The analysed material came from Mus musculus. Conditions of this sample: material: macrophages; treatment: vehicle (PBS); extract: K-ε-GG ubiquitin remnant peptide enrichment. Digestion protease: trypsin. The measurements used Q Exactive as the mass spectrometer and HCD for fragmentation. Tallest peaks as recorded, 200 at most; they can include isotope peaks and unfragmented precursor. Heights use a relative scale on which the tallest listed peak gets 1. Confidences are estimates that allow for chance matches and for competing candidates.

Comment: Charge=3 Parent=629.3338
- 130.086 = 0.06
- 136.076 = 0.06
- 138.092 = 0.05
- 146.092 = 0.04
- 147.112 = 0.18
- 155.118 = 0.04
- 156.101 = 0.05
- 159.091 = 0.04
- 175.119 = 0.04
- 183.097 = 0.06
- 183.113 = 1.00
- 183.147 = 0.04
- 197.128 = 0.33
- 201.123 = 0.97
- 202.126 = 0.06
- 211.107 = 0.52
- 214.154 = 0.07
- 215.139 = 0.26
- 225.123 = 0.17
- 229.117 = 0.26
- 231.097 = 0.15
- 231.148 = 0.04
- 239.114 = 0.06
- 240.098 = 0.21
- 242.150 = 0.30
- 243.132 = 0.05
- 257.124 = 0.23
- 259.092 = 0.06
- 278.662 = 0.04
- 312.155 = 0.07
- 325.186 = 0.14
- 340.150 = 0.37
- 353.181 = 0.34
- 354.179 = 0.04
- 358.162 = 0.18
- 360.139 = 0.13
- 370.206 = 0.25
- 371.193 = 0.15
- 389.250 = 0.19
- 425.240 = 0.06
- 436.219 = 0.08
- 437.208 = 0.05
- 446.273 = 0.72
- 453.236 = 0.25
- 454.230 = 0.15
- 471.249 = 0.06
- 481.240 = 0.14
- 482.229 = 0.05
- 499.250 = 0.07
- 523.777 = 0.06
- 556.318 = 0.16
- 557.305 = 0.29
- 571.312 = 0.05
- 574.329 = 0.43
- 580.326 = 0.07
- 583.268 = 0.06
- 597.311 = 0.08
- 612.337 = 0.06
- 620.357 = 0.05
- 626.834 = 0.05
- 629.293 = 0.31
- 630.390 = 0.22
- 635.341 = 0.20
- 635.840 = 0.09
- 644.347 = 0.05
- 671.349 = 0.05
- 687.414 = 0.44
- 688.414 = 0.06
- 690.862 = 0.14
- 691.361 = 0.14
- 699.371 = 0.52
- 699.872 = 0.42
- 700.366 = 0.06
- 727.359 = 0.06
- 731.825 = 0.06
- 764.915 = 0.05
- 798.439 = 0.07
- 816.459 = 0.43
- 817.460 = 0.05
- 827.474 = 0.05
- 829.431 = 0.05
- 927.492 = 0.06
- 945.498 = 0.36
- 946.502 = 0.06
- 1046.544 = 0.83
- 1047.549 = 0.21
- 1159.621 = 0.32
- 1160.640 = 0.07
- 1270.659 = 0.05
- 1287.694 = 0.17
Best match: EVEIQQLTEELQGK[GG]K (high, 99%)
Formula: C80H136N22O30 | Matched intensity: 75% | Backbone bonds with an ion: 13 of 14 | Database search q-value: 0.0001 | From protein: Structural maintenance of chromosomes protein 5 (Smc5, Q8CG46) | Position in protein: 897-911 | Organism: Mus musculus | Measured neutral mass: 1884.980 Da | Order not shown by the fragments: E1-V2
Interpreted peaks:
130.086 → y1-NH3+
147.112 → y1+
197.128 → int. LT-H2O
201.123 → a2+
202.126 → a2+ isotope
211.107 → b2-H2O+
214.154 → int. IQ-CO
215.139 → int. LT
225.123 → int. EI-H2O
229.117 → b2+
231.097 → int. TE
242.150 → int. IQ
243.132 → int. EI
257.124 → int. QQ
259.092 → int. EE
340.150 → b3-H2O+
353.181 → int. EIQ-H2O
358.162 → b3+
360.139 → int. TEE
370.206 → int. IQQ
371.193 → int. EIQ
389.250 → y2+
446.273 → y3+
453.236 → b4-H2O+
471.249 → b4+
499.250 → int. EIQQ
523.777 → y8++
556.318 → y4-H2O+
557.305 → y4-NH3+
571.312 → y9-H2O++
574.329 → y4+
580.326 → y9++
635.341 → y10-H2O++
635.840 → y10-H2O++ isotope
644.347 → y10++
687.414 → y5+
688.414 → y5+ isotope
699.371 → y11-H2O++
699.872 → y11-H2O++ isotope
727.359 → b6+
764.915 → y12++
798.439 → y6-H2O+
816.459 → y6+
817.460 → y6+ isotope
829.431 → y13++
927.492 → y7-H2O+
945.498 → y7+
946.502 → y7+ isotope
1046.544 → y8+
1047.549 → y8+ isotope
1159.621 → y9+
1270.659 → y10-NH3+
1287.694 → y10+